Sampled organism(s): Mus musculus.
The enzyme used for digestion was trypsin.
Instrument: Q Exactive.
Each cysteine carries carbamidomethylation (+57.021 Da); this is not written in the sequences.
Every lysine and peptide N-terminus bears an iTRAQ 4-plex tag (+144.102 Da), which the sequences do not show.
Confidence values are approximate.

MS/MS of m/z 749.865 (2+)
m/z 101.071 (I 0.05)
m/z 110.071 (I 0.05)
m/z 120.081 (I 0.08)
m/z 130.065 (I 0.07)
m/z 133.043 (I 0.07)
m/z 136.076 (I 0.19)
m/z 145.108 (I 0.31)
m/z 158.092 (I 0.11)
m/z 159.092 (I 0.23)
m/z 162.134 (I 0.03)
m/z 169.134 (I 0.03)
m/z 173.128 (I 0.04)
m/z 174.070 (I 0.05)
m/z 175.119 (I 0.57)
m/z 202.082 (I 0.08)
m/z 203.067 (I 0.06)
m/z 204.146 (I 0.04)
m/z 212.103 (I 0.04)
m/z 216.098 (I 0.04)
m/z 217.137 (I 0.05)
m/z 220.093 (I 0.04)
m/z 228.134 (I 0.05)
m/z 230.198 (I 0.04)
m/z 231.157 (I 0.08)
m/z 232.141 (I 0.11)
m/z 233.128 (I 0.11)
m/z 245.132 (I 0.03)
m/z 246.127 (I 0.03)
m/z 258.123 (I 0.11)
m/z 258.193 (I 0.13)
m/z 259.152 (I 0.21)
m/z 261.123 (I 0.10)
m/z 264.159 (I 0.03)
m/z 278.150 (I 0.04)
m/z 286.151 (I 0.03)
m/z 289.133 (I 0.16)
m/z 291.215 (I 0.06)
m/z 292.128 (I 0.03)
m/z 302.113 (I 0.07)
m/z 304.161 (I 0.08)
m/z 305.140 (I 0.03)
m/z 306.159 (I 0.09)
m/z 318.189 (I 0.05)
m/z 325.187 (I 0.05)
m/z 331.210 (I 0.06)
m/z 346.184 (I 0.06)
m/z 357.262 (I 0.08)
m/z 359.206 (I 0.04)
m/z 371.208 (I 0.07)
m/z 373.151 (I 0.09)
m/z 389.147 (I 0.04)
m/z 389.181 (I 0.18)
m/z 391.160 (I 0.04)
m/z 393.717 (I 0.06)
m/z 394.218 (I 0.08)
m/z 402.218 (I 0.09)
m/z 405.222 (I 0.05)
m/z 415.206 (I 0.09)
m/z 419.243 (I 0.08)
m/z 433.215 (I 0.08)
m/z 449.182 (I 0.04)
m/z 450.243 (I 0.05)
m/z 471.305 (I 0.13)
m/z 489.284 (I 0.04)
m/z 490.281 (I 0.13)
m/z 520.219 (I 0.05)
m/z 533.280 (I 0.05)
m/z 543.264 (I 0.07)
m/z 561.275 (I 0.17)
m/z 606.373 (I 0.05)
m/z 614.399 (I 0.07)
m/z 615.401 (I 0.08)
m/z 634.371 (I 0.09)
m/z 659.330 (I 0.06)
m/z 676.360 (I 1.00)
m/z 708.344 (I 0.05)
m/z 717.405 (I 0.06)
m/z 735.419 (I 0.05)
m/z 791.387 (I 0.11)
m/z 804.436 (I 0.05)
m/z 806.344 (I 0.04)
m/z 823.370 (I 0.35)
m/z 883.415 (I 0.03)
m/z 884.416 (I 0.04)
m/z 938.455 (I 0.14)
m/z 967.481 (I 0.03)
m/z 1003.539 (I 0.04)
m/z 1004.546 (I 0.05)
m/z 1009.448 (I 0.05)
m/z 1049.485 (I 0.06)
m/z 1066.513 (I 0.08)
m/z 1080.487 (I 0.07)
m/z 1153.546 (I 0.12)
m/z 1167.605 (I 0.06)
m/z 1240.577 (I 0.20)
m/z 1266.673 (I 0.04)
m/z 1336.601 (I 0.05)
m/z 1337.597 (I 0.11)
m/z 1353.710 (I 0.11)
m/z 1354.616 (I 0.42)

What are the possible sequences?
NSSQFDWALMR [0.99]

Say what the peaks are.
676.36 -> y5, 175.12 -> y1, 823.37 -> b6, 145.11 -> intact tag, 159.09 -> immonium W, 259.15 -> b1, 1240.58 -> y10, 561.28 -> b4, 289.13 -> y2-NH3, 938.46 -> y7, 490.28 -> y4, 1153.55 -> y9, 258.12 -> WA internal, 158.09 -> y1-NH3, 791.39 -> y6, 373.15 -> DWA internal, 415.21 -> b3-H2O, 402.22 -> y3-NH3, 306.16 -> y2, 120.08 -> immonium F, 433.22 -> b3, 1066.51 -> y8, 231.16 -> a1, 419.24 -> y3, 543.26 -> b4-H2O, 302.11 -> DW internal, 1080.49 -> b8, 371.21 -> WAL internal, 659.33 -> y5-NH3, 346.18 -> b2, 1049.49 -> y8-NH3, 708.34 -> b5, 318.19 -> a2, 1009.45 -> b7, 405.22 -> a3, 217.14 -> LM-CO internal, 101.07 -> immonium Q, 520.22 -> FDWA internal, 533.28 -> a4, 391.16 -> QFD internal, 216.10 -> SQ internal, 806.34 -> b6-NH3, 449.18 -> FDW internal, 245.13 -> LM internal

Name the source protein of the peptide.
Leucine-rich PPR motif-containing protein, mitochondrial (Lrpprc, Q6PB66), residues 78 to 88.

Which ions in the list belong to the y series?
y1, y2, y3, y4, y5, y6, y7, y8, y9 and y10.